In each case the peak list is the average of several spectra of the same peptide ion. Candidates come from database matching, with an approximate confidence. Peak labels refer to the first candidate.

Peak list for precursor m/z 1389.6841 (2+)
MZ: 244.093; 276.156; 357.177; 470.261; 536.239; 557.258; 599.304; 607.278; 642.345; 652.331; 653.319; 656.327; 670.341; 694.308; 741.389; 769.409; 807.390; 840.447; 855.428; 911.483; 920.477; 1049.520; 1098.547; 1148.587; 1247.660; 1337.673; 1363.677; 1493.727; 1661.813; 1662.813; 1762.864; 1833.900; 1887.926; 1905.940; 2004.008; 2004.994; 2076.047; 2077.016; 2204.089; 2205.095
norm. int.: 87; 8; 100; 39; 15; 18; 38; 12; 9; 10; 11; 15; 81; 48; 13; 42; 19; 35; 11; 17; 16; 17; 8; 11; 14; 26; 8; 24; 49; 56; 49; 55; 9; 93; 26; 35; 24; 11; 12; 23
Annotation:
m/z 276.156: y2 +EK
m/z 536.239: y4 +ME
m/z 607.278: y5 +A
m/z 694.308: y6 +S
m/z 807.390: y7 +I
m/z 920.477: y8 +L
m/z 1049.520: y9 +E
m/z 1148.587: y10 +V
m/z 1247.660: y11 +V
m/z 1493.727: y13 +MD
m/z 244.093: b2 +DQ
m/z 357.177: b3 +I
m/z 470.261: b4 +I
m/z 599.304: b5 +E
m/z 670.341: b6 +A
m/z 769.409: b7 +V
m/z 840.447: b8 +A
m/z 911.483: b9 +A
m/z 652.331: b6-H2O
m/z 653.319: b6-NH3
m/z 642.345: a6
Best match: DQIIEAVAAMS[Carbamidomethyl]VMDVVELISAMEEK (prob. 0.99)
Monoisotopic mass: 2777.3537 Da | Backbone bonds with an ion: 18 of 24 | Protein: Large ribosomal subunit protein bL12 (rplL, P0A7K2) | Protein positions: 6-30 | Stretches of unproven order: D1-Q2, M10-V12, M13-D14, M22-E23, E24-K25

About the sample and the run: The sample material stems from Escherichia coli. Fragmentation by HCD.